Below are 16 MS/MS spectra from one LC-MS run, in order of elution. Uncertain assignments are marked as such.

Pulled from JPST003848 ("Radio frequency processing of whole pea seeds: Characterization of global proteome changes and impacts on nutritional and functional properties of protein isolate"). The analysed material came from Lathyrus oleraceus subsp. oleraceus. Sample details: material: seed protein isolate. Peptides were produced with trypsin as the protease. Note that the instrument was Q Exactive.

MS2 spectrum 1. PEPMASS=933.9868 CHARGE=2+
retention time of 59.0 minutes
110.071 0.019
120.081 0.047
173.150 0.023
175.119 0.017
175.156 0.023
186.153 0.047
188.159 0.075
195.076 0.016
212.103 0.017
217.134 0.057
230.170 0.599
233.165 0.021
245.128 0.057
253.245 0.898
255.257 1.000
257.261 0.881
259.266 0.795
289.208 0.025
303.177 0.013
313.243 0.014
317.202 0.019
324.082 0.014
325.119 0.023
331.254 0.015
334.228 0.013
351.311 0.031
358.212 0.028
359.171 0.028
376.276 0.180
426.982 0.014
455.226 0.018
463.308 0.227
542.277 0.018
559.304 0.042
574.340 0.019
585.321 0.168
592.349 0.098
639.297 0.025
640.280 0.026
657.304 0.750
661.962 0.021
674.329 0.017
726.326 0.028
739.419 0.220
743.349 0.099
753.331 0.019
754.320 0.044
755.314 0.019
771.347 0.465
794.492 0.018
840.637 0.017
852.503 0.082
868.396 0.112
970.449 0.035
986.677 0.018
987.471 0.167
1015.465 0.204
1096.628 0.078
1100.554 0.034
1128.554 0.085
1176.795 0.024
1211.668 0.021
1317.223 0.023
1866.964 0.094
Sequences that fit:
- (+229.16)-SD(-18.01)QDNPFIFESK(+229.16), 75%
- (+229.16)-SDQD(-18.01)NPFIFESK(+229.16), 10%
Interpreted peaks under the best match:
y1 376.276
y2 463.308
y3 592.349
y4 739.419
y5 852.503
y7 1096.628
b1 317.202
b3 542.277
b4 657.304
b5 771.347
b6 868.396
b7 1015.465
b8 1128.554
y3-H2O 574.340
b4-H2O 639.297
b4-NH3 640.280
b5-H2O 753.331
b5-NH3 754.320
a1 289.208
a5 743.349
a7 987.471
a8 1100.554
precursor 1866.964
internal-PFI 358.212
internal-NPF 359.171
imm(F) 120.081
tag ion 230.170

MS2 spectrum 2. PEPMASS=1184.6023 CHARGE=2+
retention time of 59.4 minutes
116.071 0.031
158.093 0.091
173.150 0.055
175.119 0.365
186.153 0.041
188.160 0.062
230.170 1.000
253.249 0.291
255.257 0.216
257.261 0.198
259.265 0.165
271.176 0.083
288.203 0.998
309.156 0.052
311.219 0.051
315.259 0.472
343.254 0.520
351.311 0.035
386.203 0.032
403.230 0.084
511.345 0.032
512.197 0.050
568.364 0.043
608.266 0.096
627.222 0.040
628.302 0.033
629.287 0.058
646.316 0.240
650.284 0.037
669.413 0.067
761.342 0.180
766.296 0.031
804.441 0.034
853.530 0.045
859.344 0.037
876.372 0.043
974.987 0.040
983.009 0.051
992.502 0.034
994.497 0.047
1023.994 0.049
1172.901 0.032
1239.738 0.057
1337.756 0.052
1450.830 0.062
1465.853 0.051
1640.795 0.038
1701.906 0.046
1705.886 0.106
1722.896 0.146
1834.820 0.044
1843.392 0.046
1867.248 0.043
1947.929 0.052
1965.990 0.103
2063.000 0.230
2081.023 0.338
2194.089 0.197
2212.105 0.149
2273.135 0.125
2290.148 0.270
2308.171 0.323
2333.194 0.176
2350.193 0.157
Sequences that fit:
- (+229.16)-LPAGTIAYLANRDDNEDLR plus a sodium ion in place of a proton (+21.982 Da), site not determined, 90%
Interpreted peaks:
y1 175.119
y2 288.203
y3 403.230
y5 646.316
y6 761.342
b1 343.254
b3 511.345
b4 568.364
b5 669.413
b7 853.530
b13^2 804.441
b14 1722.896
b16 1965.990
b17 2081.023
b18 2194.089
y1-NH3 158.093
y2-NH3 271.176
y3-NH3 386.203
y5-H2O 628.302
y5-NH3 629.287
b14-NH3 1705.886
b16-NH3^2 974.987
b17-H2O 2063.000
a1 315.259
tag ion 230.170

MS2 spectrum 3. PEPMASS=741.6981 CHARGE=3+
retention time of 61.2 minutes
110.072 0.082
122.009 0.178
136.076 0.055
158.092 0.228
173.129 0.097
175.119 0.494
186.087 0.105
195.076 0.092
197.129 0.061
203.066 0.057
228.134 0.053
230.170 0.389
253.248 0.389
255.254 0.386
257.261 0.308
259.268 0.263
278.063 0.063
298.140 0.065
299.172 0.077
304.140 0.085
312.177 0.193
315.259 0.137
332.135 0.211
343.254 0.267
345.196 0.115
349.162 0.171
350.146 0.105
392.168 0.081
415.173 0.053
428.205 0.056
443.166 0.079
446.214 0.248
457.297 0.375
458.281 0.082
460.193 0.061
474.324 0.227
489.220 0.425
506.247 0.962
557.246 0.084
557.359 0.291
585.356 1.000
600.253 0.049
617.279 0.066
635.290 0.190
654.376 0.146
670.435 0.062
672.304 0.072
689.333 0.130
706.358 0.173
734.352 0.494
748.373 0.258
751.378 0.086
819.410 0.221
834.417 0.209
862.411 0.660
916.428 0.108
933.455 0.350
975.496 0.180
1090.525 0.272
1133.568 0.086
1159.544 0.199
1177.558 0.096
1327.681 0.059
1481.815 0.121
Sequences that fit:
- [+229.1629]-LNQC[+45.9877]QLDSINALEPD[-18.0106]HR, 40%
Interpreted peaks:
y1 175.119
y2 312.177
y4 506.247
y5 635.290
y6 748.373
y7 819.410
y8 933.455
y10 1133.568
b1 343.254
b2 457.297
b3 585.356
b4 734.352
b5 862.411
b6 975.496
b7 1090.525
b8 1177.558
y1-NH3 158.092
y3-NH3 392.168
y4-NH3 489.220
y5-H2O 617.279
y8-NH3 916.428
b8-H2O 1159.544
a1 315.259
a3 557.359
a4 706.358
a5 834.417
internal-NA 186.087
internal-PD[-18.0106] 195.076
internal-DS 203.066
internal-IN 228.134
internal-QC[+45.9877] 278.063
internal-INA 299.172
internal-PD[-18.0106]H 332.135
imm(H) 110.072
tag ion 230.170

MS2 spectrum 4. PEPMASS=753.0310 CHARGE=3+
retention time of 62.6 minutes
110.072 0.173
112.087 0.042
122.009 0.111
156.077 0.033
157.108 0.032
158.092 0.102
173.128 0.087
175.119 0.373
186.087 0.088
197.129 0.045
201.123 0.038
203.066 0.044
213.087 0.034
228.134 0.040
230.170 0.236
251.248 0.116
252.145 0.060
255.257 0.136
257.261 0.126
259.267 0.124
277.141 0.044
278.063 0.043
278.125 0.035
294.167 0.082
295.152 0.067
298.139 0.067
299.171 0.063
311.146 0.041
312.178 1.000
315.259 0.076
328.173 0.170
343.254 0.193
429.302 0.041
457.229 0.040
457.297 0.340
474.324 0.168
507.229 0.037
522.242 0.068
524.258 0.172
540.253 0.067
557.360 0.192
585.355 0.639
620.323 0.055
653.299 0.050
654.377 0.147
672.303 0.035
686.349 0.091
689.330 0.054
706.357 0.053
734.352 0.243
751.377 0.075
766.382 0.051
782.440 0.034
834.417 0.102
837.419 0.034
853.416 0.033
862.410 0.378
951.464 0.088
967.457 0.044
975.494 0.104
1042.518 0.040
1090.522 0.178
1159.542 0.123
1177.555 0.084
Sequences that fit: no peptide assigned

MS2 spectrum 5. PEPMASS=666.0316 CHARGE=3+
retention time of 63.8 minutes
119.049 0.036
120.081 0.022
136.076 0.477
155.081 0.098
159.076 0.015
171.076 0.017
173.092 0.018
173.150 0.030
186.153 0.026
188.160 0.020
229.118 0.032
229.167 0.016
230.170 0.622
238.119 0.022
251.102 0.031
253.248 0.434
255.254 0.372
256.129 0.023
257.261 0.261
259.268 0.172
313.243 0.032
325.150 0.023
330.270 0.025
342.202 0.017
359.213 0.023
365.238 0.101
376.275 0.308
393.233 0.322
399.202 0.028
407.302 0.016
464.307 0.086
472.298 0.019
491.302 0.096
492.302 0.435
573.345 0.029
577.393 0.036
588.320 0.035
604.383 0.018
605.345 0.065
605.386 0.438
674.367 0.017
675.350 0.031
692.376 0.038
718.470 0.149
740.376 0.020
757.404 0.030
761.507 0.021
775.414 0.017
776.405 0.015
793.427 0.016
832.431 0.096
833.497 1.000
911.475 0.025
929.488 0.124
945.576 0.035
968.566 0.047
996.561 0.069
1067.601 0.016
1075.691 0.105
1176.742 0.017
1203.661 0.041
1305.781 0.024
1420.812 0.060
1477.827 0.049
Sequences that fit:
- (+229.16)-YVLLDYAPGT(-18.01)SNDK(+229.16), 75%
Interpreted peaks:
y1 376.275
y2 491.302
y3 605.345
y4 692.376
y5 775.414
y6 832.431
y7 929.488
b1 393.233
b2 492.302
b3 605.386
b4 718.470
b5 833.497
b6 996.561
b7 1067.601
y3-NH3 588.320
y4-H2O 674.367
y4-NH3 675.350
y5-H2O 757.404
y7-H2O 911.475
y13-H2O^2 793.427
b9-H2O 1203.661
a1 365.238
a2 464.307
a3 577.393
a6 968.566
internal-PG 155.081
internal-T(-18.01)S 171.076
internal-LD 229.118
internal-PGT(-18.01) 238.119
internal-PGT(-18.01)S 325.150
internal-LLD 342.202
imm(Y) 136.076
tag ion 230.170

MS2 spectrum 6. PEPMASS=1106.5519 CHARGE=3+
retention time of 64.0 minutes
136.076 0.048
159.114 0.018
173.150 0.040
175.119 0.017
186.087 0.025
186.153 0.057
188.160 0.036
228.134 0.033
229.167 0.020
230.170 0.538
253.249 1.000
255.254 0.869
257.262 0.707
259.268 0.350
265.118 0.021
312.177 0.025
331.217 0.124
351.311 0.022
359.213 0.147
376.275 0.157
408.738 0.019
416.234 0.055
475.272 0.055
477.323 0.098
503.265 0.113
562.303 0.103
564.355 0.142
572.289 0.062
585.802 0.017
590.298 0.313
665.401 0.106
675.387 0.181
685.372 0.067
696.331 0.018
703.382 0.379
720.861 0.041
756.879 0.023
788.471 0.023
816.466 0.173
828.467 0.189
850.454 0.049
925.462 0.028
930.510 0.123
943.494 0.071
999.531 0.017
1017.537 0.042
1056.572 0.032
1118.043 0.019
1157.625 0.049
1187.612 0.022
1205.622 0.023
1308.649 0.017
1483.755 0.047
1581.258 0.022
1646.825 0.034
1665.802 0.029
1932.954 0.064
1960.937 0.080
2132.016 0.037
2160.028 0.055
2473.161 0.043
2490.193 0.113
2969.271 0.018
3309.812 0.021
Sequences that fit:
- (+229.16)-EGSSIINSTSVNAYTGQAETLDYTSTK(+229.16) + a sodium ion in place of a proton (+21.982 Da) (site open), 90%
Interpreted peaks:
y1 376.275
y2 477.323
y3 564.355
y4 665.401
y5 828.467
y6 943.494
y7 1056.572
y8 1157.625
y9 1308.649
y13 1665.802
b1 359.213
b2 416.234
b3 503.265
b4 590.298
b5 703.382
b6 816.466
b7 930.510
b8 1017.537
b10 1205.622
b22 2490.193
b4-H2O 572.289
b5-H2O 685.372
b8-H2O 999.531
b10-H2O 1187.612
b22-NH3 2473.161
a1 331.217
a3 475.272
a4 562.303
a5 675.387
a6 788.471
imm(Y) 136.076
tag ion 230.170

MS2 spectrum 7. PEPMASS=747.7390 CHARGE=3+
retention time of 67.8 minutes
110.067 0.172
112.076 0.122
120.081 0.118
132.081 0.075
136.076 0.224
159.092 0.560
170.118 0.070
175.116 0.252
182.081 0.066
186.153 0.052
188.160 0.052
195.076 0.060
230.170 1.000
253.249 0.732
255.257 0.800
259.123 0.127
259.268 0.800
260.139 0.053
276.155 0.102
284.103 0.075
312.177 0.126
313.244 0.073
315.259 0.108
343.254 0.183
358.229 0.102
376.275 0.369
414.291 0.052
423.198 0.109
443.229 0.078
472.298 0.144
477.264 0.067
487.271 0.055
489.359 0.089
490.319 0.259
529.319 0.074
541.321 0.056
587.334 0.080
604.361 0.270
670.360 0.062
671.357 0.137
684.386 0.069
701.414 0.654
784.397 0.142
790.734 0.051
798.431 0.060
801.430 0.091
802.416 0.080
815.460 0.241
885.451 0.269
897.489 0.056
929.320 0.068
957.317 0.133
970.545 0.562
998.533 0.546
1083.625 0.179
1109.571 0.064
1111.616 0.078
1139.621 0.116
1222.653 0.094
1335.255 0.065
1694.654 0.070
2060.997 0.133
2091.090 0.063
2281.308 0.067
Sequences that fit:
- (+229.16)-IES(-18.01)EGGLIETWNPNNK(+229.16), 70%
- (+229.16)-IESE(-18.01)GGLIETWNPNNK(+229.16), 15%
Interpreted peaks under the best match:
y1 376.275
y2 490.319
y3 604.361
y4 701.414
y5 815.460
y14^2 885.451
b1 343.254
b2 472.298
b3 541.321
b4 670.360
b6 784.397
b7 897.489
b9 1139.621
y3-NH3 587.334
y4-NH3 684.386
y5-NH3 798.431
b10-H2O 1222.653
a1 315.259
a9 1111.616
imm(W) 159.092
tag ion 230.170

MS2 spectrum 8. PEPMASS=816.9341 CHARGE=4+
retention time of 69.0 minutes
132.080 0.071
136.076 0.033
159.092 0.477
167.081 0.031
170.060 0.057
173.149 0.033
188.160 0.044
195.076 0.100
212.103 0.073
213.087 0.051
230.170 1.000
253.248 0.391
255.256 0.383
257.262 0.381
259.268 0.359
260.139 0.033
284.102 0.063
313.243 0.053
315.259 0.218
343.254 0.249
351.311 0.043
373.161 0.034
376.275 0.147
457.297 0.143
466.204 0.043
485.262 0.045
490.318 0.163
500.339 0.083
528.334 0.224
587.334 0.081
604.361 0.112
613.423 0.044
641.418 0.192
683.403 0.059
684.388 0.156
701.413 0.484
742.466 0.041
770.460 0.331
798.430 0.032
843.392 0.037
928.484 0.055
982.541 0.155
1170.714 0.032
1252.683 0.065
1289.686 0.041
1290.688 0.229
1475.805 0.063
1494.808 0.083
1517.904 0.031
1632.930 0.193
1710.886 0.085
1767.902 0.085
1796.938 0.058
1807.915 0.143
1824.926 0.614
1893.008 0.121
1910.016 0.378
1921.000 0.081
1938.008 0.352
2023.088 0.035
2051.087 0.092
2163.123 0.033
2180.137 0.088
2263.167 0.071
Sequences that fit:
- (+229.16)-LD(-18.01)ALEPDNRIESEGGLIETWNPNNK(+229.16), 10%
- (+229.16)-LDALEPD(-18.01)NRIESEGGLIETWNPNNK(+229.16), 10%
- (+229.16)-LDALEPDNRIES(-18.01)EGGLIETWNPNNK(+229.16), 5%
Interpreted peaks under the best match:
y1 376.275
y2 490.318
y3 604.361
y4 701.413
b1 343.254
b15 1807.915
b16 1921.000
b18 2163.123
y3-NH3 587.334
y4-H2O 683.403
y4-NH3 684.388
y5-NH3 798.430
a1 315.259
imm(W) 159.092
tag ion 230.170

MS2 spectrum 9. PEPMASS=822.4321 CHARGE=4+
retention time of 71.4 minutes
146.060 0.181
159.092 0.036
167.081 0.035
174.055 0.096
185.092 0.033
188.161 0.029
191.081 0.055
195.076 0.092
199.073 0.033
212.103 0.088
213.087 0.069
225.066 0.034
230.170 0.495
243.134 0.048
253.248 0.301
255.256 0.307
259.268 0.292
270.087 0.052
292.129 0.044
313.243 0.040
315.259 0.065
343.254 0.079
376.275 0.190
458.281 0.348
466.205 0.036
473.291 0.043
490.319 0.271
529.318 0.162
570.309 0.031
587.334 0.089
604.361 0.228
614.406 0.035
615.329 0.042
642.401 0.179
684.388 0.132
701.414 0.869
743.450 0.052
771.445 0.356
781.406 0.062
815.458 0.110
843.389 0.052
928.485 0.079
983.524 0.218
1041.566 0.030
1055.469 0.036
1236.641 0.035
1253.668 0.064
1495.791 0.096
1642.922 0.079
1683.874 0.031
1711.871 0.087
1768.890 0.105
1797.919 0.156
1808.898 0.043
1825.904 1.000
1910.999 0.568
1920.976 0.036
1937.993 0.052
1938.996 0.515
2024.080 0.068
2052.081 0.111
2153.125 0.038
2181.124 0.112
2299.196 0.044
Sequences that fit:
- (+229.16)-LDALEPDNRIESEGGLIETW(+3.99)NPNNK(+229.16), 85%
Modified residues: a TMT 6/10/11-plex tag on the N-terminus, oxidation to kynurenine on W20 and a TMT 6/10/11-plex tag on K25
Interpreted peaks:
y1 376.275
y2 490.319
y3 604.361
y4 701.414
y5 815.458
b1 343.254
b2 458.281
b3 529.318
b4 642.401
b5 771.445
b7 983.524
b9 1253.668
b11 1495.791
b13 1711.871
b14 1768.890
b15 1825.904
b16 1938.996
b17 2052.081
b18 2181.124
y2-NH3 473.291
y3-NH3 587.334
y4-NH3 684.388
b15-NH3 1808.898
a1 315.259
a4 614.406
a5 743.450
a13 1683.874
a15 1797.919
a16 1910.999
a17 2024.080
a18 2153.125
internal-PD-CO 185.092
internal-NP 212.103
internal-PD 213.087
internal-LE 243.134
internal-TW(+3.99) 292.129
imm(W) 159.092
tag ion 230.170

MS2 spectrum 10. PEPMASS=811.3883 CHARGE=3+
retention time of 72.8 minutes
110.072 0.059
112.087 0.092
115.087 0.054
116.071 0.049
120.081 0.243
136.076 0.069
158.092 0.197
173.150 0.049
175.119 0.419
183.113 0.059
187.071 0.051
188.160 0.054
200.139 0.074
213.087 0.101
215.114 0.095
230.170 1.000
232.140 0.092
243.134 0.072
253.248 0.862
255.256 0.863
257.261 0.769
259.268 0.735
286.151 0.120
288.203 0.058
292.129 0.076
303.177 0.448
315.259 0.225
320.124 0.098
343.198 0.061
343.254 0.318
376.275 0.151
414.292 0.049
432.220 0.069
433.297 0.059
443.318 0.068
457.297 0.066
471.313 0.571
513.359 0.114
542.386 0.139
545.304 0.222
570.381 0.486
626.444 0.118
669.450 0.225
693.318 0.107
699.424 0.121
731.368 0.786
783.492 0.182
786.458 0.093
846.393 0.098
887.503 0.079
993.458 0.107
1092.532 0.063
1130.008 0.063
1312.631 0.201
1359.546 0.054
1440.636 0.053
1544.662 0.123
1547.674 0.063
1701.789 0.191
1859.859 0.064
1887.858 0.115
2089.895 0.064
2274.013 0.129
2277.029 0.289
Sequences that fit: no reliable match

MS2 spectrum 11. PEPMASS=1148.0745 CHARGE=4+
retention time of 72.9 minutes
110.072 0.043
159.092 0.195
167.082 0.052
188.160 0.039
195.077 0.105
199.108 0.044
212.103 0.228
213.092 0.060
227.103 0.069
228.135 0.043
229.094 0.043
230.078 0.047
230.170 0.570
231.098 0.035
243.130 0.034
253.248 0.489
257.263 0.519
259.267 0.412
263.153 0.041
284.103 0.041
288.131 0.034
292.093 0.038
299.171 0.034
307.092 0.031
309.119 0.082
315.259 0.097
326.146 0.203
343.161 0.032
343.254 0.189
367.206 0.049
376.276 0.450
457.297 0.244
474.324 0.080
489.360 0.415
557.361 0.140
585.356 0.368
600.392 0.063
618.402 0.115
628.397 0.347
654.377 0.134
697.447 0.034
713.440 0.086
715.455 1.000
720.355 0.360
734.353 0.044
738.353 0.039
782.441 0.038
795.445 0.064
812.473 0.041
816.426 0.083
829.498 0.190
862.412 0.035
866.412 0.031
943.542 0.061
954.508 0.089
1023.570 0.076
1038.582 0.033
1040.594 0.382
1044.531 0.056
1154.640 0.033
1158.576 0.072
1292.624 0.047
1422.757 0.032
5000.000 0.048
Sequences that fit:
- [+229.1629]-LNQC[+45.9877]QLDNIN[-17.0265]ALEPDHRVESEAGLTETWNPNNPELK[+229.1629], 20%
- [+229.1629]-LNQC[+45.9877]QLDN[-17.0265]INALEPDHRVESEAGLTETWNPNNPELK[+229.1629], 10%
Interpreted peaks under the best match:
y1 376.276
y2 489.360
y3 618.402
y4 715.455
y5 829.498
y6 943.542
y7 1040.594
y8 1154.640
b1 343.254
b2 457.297
b3 585.356
b4 734.353
b5 862.412
y3-H2O 600.392
y4-H2O 697.447
y5-NH3 812.473
y7-NH3 1023.570
a1 315.259
a3 557.361
internal-EP-CO 199.108
internal-NP 212.103
internal-EP 227.103
internal-NI 228.135
internal-NN 229.094
internal-DN 230.078
internal-TE 231.098
internal-NPN 326.146
internal-LDN 343.161
imm(H) 110.072
imm(W) 159.092
tag ion 230.170

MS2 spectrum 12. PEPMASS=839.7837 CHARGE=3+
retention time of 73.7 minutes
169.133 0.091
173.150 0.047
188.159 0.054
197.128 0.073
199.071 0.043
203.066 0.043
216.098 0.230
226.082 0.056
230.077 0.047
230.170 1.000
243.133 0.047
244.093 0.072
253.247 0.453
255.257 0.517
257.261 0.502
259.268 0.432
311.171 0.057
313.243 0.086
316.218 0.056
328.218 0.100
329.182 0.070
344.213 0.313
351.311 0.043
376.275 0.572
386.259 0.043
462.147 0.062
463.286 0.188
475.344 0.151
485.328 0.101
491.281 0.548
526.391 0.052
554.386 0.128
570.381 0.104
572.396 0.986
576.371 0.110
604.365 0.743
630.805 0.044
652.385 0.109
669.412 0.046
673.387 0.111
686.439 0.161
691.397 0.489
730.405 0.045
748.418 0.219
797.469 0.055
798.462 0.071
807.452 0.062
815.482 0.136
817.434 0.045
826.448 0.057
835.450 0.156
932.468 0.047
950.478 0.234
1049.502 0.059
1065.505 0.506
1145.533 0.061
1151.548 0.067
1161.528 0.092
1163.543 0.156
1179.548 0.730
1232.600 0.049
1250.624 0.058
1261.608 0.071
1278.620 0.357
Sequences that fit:
- (+229.16)-NFLSGSDDNVISQ(-17.03)IENPVK(+229.16), 70%
Interpreted peaks:
y1 376.275
y2 475.344
y3 572.396
y4 686.439
y5 815.482
b1 344.213
b2 491.281
b3 604.365
b4 691.397
b5 748.418
b6 835.450
b7 950.478
b8 1065.505
b9 1179.548
b10 1278.620
y3-H2O 554.386
y4-NH3 669.412
y5-H2O 797.469
y5-NH3 798.462
b4-H2O 673.387
b5-H2O 730.405
b6-H2O 817.434
b7-H2O 932.468
b9-H2O 1161.528
a1 316.218
a2 463.286
a3 576.371
a6 807.452
a9 1151.548
a10 1250.624
internal-PV-CO 169.133
internal-PV 197.128
internal-SQ(-17.03) 199.071
internal-SD 203.066
internal-EN-CO 216.098
internal-EN-H2O 226.082
internal-DN 230.077
internal-IE 243.133
internal-EN 244.093
internal-NPV 311.171
tag ion 230.170

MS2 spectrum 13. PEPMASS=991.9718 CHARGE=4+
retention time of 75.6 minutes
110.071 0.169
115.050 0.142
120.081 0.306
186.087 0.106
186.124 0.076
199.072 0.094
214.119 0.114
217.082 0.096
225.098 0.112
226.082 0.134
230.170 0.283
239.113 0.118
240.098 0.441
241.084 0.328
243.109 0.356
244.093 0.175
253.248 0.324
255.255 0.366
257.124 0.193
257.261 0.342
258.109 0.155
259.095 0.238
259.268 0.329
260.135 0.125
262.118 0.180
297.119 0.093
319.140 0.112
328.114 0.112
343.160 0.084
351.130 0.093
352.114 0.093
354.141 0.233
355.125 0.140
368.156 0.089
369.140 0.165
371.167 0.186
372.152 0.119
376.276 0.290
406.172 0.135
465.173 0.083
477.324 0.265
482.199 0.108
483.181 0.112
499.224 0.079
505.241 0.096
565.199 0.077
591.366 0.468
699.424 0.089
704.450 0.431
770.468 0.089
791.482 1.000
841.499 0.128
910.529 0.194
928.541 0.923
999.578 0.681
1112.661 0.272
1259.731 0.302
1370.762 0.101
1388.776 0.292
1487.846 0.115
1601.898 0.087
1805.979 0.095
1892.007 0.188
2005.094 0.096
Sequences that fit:
- GGQQQEEESEEQNEGNSVLSGFNVEFLAHSLNTK(+229.16), 99%
Modified residues: a TMT 6/10/11-plex tag on K34
Interpreted peaks:
y1 376.276
y2 477.324
y3 591.366
y4 704.450
y5 791.482
y6 928.541
y7 999.578
y8 1112.661
y9 1259.731
y10 1388.776
y11 1487.846
y12 1601.898
y14 1805.979
b2 115.050
b3 243.109
b4 371.167
b5 499.224
y6-H2O 910.529
y10-H2O 1370.762
b3-H2O 225.098
b3-NH3 226.082
b4-NH3 354.141
b5-NH3 482.199
internal-GQ 186.087
internal-NV-CO 186.124
internal-ES-H2O 199.072
internal-NV 214.119
internal-ES 217.082
internal-QE-H2O 240.098
internal-NE 244.093
internal-QQ 257.124
internal-QE 258.109
internal-FN 262.118
internal-GFN 319.140
internal-NVE 343.160
internal-EQN 372.152
internal-SGFN 406.172
imm(H) 110.071
imm(F) 120.081
tag ion 230.170

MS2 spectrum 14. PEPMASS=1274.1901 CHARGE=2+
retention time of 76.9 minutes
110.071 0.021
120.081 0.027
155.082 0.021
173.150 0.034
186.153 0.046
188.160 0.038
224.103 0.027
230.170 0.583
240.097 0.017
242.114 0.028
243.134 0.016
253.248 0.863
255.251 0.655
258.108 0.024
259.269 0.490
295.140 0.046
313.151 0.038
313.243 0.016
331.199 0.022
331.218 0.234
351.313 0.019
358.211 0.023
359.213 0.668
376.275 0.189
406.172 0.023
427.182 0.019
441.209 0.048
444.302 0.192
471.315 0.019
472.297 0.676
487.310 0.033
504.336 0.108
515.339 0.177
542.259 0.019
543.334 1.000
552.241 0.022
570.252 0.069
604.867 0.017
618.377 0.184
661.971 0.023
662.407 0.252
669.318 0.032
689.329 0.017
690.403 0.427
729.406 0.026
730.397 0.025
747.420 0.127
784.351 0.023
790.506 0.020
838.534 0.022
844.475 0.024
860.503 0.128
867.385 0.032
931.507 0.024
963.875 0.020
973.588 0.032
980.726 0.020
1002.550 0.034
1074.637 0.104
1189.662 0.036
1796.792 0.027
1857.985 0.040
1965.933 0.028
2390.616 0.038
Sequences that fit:
- (+229.16)-ELAFPGSAQEVDTILENQK(+229.16), 75%
Interpreted peaks:
y1 376.275
y2 504.336
y3 618.377
y4 747.420
y5 860.503
y6 973.588
y7 1074.637
y8 1189.662
y15 1857.985
b1 359.213
b2 472.297
b3 543.334
b4 690.403
b6 844.475
b7 931.507
b8 1002.550
y2-NH3 487.310
y4-H2O 729.406
y4-NH3 730.397
a1 331.218
a2 444.302
a3 515.339
a4 662.407
internal-PG 155.082
internal-PGS-H2O 224.103
internal-QE-H2O 240.097
internal-PGS 242.114
internal-LE 243.134
internal-QE 258.108
internal-PGSA 313.151
internal-PGSAQ 441.209
internal-PGSAQE 570.252
imm(F) 120.081
tag ion 230.170

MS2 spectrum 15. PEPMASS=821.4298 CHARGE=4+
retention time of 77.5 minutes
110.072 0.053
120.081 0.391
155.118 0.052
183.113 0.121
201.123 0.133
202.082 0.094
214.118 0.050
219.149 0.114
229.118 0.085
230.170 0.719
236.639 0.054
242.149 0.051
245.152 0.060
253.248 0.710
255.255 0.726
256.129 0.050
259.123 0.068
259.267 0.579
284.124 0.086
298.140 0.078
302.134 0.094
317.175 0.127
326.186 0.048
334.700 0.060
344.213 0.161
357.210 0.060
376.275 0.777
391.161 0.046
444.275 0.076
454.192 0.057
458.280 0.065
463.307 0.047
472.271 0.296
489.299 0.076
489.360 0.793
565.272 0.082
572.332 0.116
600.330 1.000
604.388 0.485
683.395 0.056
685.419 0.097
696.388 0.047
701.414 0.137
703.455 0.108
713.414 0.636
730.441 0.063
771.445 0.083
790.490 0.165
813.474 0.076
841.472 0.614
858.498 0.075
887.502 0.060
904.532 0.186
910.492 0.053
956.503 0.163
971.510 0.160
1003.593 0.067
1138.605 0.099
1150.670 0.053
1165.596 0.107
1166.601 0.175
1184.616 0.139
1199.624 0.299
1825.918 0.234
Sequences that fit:
- (+229.16)-LN(+0.98)ALEPDNRIESEGGLIETWNPNNK(+229.16), 40%
Interpreted peaks:
y1 376.275
y4 701.414
b2 458.280
b5 771.445
b15 1825.918
tag ion 230.170

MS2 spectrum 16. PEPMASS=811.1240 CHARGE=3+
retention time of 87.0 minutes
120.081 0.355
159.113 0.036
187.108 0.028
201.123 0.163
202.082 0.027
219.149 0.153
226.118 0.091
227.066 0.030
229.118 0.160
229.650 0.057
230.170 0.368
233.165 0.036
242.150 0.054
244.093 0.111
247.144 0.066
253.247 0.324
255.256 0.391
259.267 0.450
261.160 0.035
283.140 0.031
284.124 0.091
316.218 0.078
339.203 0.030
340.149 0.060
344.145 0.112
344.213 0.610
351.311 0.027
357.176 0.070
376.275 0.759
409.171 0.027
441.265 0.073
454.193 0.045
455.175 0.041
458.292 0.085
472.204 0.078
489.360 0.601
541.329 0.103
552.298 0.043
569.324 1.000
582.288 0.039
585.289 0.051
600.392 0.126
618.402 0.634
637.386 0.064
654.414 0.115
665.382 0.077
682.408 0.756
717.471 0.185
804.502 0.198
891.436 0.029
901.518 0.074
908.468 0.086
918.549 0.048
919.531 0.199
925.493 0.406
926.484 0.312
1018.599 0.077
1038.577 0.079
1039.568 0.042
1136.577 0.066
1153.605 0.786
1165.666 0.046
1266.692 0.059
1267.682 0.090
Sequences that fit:
- (+229.16)-NPQLQDLDIFVN(+0.98)SVEIK(+229.16), 99%
Modified residues: a TMT 6/10/11-plex tag on the N-terminus, deamidation on N12 and a TMT 6/10/11-plex tag on K17
Interpreted peaks:
y1 376.275
y2 489.360
y3 618.402
y4 717.471
y5 804.502
y6 919.531
y7 1018.599
y8 1165.666
b1 344.213
b2 441.265
b3 569.324
b4 682.408
b6 925.493
b7 1038.577
b8 1153.605
b9 1266.692
y3-H2O 600.392
y6-H2O 901.518
b3-NH3 552.298
b4-NH3 665.382
b6-NH3 908.468
b8-NH3 1136.577
a1 316.218
a3 541.329
a4 654.414
internal-SV-CO 159.113
internal-SV 187.108
internal-DL-CO 201.123
internal-FV-CO 219.149
internal-PQ 226.118
internal-DL 229.118
internal-IF-CO 233.165
internal-QL 242.150
internal-QD 244.093
internal-FV 247.144
internal-IF 261.160
internal-PQL 339.203
internal-DLD 344.145
internal-LQD 357.176
internal-QDLD 472.204
internal-PQLQD 582.288
imm(F) 120.081
tag ion 230.170